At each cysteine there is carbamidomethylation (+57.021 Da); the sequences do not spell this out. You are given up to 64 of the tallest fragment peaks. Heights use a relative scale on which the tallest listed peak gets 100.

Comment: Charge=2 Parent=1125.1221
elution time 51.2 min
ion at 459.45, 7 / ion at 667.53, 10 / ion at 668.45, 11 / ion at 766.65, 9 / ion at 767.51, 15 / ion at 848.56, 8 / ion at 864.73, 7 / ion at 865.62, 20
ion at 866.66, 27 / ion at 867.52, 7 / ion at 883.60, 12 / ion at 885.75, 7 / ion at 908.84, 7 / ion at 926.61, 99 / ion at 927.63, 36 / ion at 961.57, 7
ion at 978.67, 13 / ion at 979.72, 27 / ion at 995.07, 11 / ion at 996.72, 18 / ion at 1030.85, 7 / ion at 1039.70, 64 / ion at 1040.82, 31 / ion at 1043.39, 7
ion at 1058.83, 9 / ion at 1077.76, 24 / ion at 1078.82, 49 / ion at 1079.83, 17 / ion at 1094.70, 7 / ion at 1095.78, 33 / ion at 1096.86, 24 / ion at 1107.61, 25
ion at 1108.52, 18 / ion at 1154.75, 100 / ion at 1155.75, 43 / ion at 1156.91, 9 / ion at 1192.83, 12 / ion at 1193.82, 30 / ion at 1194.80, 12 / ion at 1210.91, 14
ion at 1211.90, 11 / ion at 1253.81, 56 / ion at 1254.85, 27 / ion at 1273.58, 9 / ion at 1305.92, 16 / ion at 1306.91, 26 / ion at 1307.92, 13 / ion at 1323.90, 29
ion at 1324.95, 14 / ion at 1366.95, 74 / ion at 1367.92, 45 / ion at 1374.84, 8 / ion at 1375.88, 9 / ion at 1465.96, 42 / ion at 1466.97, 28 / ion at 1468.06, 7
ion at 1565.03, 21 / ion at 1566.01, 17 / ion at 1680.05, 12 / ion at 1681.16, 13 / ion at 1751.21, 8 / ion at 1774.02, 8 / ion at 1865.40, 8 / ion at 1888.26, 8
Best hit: QKELADVVLVDIPQLENPTK [secure, 99%]
Chemical formula: C100H169N25O33
Calculated mass: 2248.2315 Da
Precursor mass error: -0.8 ppm
Backbone bonds with an ion: 10 of 19
Source protein: Malate dehydrogenase (mdh, P49814)
Position in protein: 26-45
Species: Bacillus subtilis
Observed mass: 2248.230 Da
Residues whose order the peaks leave open: Q1-L4, P13-E16, N17-K20
Peak labels:
459.45  y4
926.61  y8
1039.70  y9
1154.75  y10
1253.81  y11
1366.95  y12
1465.96  y13
1565.03  y14
1680.05  y15
1751.21  y16
883.60  b8
996.72  b9
1095.78  b10
1210.91  b11
1323.90  b12
667.53  b6-H2O
668.45  b6-NH3
767.51  b7-NH3
865.62  b8-H2O
866.66  b8-NH3
978.67  b9-H2O
979.72  b9-NH3
1077.76  b10-H2O
1192.83  b11-H2O
1305.92  b12-H2O
1306.91  b12-NH3
1774.02  b16-NH3
1888.26  b17-NH3
1043.39  b19-H2O++
867.52  b8-NH3 iso1
927.63  y8 iso1
1040.82  y9 iso1
1096.86  b10 iso1
1155.75  y10 iso1
1211.90  b11 iso1
1254.85  y11 iso1
1307.92  b12-NH3 iso1
1324.95  b12 iso1
1367.92  y12 iso1
1466.97  y13 iso1
1566.01  y14 iso1
1681.16  y15 iso1

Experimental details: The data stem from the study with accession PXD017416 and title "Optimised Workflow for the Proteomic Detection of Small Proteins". Sample species: Bacillus subtilis subsp. subtilis str. 168. The sample: strain: 168 trp+; material: cells (intracellular proteins); extract: Arg-C digest; method: LTQ Orbitrap Elite, CID. Fragmentation used: CID. Fragment m/z values are accurate only to about 0.5.